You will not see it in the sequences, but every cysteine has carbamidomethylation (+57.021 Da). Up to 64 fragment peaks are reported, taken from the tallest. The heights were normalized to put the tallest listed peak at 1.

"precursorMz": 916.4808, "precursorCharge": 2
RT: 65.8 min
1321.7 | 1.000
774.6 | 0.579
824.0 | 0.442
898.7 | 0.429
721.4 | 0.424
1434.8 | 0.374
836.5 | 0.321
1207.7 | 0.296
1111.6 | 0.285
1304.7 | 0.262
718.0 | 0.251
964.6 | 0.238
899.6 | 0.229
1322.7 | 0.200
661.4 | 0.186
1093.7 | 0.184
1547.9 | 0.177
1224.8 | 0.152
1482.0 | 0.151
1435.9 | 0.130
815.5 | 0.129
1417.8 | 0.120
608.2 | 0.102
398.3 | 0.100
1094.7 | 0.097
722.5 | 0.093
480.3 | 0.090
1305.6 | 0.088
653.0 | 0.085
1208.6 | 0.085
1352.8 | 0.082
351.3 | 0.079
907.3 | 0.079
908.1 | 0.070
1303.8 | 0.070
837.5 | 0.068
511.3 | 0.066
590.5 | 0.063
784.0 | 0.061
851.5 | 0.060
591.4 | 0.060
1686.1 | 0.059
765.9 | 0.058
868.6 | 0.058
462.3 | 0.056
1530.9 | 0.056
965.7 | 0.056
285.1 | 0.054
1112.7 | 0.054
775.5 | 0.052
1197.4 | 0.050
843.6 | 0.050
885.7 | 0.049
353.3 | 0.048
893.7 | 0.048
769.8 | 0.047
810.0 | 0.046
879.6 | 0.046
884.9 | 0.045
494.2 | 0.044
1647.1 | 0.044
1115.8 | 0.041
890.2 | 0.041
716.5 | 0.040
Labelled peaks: 351.3 = y3, 480.3 = y4, 721.4 = y6, 836.5 = y7, 964.6 = y8, 1093.7 = y9, 1207.7 = y10, 1321.7 = y11, 661.4 = y11^2, 1434.8 = y12, 718.0 = y12^2, 1547.9 = y13, 774.6 = y13^2, 824.0 = y14^2, 285.1 = b3, 398.3 = b4, 511.3 = b5, 868.6 = b8, 1111.6 = b10, 1224.8 = b11, 1352.8 = b12, 1482.0 = b13, 1686.1 = b15, 843.6 = b15^2, 462.3 = y4-H2O, 590.5 = y5-H2O, 1303.8 = y11-H2O, 1304.7 = y11-NH3, 1417.8 = y12-NH3, 1530.9 = y13-NH3, 851.5 = b8-NH3, 608.2 = y5 or b6-NH3, 837.5 = y7 M+1, 965.7 = y8 M+1, 1094.7 = y9 M+1, 1112.7 = b10 M+1, 1208.6 = y10 M+1, 1305.6 = y11-NH3 M+1, 1322.7 = y11 M+1, 1435.9 = y12 M+1
Top candidate: GQVLINNEKDLQEGFK (very high)
PTMs: none | Elemental formula: C80H130N22O27 | Calculated mass: 1830.9476 Da | Mass error: -0.3 ppm | Source protein: N5-carboxyaminoimidazole ribonucleotide synthase (purK, Q99V32) | Residues: 158-173 | Taxon: Staphylococcus aureus

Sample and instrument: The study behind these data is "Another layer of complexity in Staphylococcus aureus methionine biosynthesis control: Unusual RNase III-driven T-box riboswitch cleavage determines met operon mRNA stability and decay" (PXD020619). The sample was sourced from Staphylococcus aureus subsp. aureus str. Newman. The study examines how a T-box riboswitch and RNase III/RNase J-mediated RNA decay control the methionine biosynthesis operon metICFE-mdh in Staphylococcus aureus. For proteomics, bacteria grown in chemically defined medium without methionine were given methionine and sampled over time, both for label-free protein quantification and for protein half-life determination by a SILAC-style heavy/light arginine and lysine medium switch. Proteolysis: trypsin. These are CID spectra. Fragment m/z values are accurate only to about 0.5.